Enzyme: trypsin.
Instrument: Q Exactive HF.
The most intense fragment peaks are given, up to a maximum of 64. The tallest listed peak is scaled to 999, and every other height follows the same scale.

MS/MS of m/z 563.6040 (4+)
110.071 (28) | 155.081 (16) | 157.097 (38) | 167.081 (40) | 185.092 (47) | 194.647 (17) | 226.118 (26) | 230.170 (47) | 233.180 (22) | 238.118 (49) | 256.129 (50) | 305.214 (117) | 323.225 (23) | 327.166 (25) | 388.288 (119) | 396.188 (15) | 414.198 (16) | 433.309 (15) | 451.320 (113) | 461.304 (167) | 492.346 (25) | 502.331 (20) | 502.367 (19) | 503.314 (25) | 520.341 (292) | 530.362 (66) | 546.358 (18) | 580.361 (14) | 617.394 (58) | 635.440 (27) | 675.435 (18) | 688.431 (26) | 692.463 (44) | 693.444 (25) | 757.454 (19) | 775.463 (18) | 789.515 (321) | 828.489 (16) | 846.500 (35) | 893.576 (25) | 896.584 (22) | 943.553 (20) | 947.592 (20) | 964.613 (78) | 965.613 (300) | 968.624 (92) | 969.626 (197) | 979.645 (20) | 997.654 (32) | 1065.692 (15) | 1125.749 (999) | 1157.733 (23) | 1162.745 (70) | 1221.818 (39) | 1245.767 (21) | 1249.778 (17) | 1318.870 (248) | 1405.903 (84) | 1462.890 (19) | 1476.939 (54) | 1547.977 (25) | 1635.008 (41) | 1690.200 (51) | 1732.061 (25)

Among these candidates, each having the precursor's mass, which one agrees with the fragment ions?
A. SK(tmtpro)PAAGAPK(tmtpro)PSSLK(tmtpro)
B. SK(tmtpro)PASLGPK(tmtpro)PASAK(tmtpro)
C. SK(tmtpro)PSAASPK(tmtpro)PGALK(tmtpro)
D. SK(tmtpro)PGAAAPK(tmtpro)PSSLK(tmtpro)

(C)
b and y ions that find a matching peak: 6 for A, 8 for B, 16 for C and 5 for D.

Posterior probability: 99%
Ion assignments:
| m/z | ion |
|---|---|
| 226.118 | internal PGA |
| 238.118 | internal PSA-H2O |
| 256.129 | internal PSA |
| 305.214 | tag ion |
| 327.166 | internal PSAA |
| 414.198 | internal PSAAS |
| 433.309 | y1-H2O |
| 451.320 | y1 |
| 492.346 | a2 |
| 502.331 | b2-H2O |
| 503.314 | b2-NH3 |
| 520.341 | b2 |
| 617.394 | b3 |
| 635.440 | y3 |
| 675.435 | y4-NH3 |
| 688.431 | internal K(tmtpro)PSA |
| 692.463 | y4 |
| 757.454 | b5-H2O |
| 775.463 | b5 |
| 789.515 | y5 |
| 828.489 | b6-H2O |
| 846.500 | b6 |
| 1221.818 | y6 |
| 1318.870 | y7 |
| 1405.903 | y8 |
| 1462.890 | b9 |
| 1476.939 | y9 |
| 1547.977 | y10 |
| 1635.008 | y11 |
| 1732.061 | y12 |